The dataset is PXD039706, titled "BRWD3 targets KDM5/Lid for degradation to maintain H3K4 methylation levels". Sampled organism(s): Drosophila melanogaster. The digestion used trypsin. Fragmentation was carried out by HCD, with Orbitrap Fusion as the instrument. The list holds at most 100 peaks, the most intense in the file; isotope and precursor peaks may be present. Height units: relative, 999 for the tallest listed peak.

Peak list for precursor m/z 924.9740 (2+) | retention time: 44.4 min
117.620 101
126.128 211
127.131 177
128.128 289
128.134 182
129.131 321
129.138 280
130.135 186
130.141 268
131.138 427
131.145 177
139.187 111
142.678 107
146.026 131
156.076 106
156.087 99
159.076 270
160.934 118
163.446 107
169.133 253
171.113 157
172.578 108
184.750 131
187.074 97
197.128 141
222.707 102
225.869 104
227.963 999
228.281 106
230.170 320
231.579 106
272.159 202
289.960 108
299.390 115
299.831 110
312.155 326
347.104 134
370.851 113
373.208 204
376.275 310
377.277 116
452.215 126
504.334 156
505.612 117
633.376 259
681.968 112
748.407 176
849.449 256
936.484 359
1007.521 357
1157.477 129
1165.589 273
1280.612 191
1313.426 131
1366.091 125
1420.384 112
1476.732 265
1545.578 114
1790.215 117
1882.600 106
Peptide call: TGLTPVDSAASTDEQK[+229.1629]
Conf.: confident, 99%
Modified residues: a TMT 6/10/11-plex tag on K16; Chemical formula: C74[13C]4H130N19[15N]O31; Theoretical neutral mass: 1847.9315 Da; Backbone bonds with an ion: 12 of 15; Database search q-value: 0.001; Observed mass: 1847.933 Da; Residues whose order the peaks leave open: T1-G2, P5-V6, S8-A9
Peaks accounted for:
126.13 tag reporter
127.13 tag reporter
128.13 tag reporter
128.13 tag reporter
129.13 tag reporter
129.14 tag reporter
130.14 tag reporter
130.14 tag reporter
131.14 tag reporter
131.15 tag reporter
159.08 b2
230.17 whole tag
272.16 b3
312.16 int. PVD
373.21 b4
376.28 y1
377.28 y1 isotope
504.33 y2
633.38 y3
748.41 y4
849.45 y5
936.48 y6
1007.52 y7
1165.59 y9
1280.61 y10
1476.73 y12